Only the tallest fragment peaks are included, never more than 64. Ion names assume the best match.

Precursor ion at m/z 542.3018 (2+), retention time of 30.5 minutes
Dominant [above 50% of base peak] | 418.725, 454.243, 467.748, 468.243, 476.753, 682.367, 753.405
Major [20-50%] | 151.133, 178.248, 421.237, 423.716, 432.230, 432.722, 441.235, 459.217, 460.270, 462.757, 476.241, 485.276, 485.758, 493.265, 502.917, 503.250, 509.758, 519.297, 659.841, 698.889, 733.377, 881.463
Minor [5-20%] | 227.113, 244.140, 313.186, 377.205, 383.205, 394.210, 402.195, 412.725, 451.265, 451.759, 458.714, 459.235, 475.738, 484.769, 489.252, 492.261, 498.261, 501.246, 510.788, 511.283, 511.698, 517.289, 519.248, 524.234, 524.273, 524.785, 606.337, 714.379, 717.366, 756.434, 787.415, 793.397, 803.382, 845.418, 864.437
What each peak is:
mz,ion
244.14,b2
682.37,b5
753.41,b6
377.21,b6++
881.46,b7
441.24,b7++
476.75,b8++
313.19,y3-H2O
227.11,b2-NH3
517.29,b4-H2O
864.44,b7-NH3
432.23,b7-H2O++
432.72,b7-NH3++
467.75,b8-H2O++
468.24,b8-NH3++
Suggested sequence: SRKYFAQAL
Certainty: almost certain
Molecular formula: C50H78N14O13
Calculated monoisotopic mass: 1082.5873 Da
Backbone bonds with an ion: 5 of 8
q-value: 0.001
From protein: ER membrane protein complex subunit 2 (EMC2, Q15006)
Location: 211-219
Species: Homo sapiens
Measured neutral mass: 1082.589 Da
Order not fixed by the main ion series: S1-R2, K3-F5

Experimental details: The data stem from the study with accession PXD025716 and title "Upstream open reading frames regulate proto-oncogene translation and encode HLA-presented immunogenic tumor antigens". Sample source (organism): Homo sapiens. HLA class I immunoaffinity purification with pan-HLA antibody W6/32 from CD34-enriched progenitor cells; peptides separated on 25 cm PepMap nano-LC column, 90 min gradient, Orbitrap Fusion Lumos, data-dependent top-speed CID, m/z 400–650. Recorded for this sample: material: CD34-enriched hematopoietic progenitor cells from mobilized blood; clinical group: benign (no hematological malignancy); extract: HLA class I peptides (W6/32 immunoaffinity); method: nano-LC-MS/MS, Orbitrap Fusion Lumos, CID, positive. The samples were not digested with a protease. The peptide ions were fragmented by CID.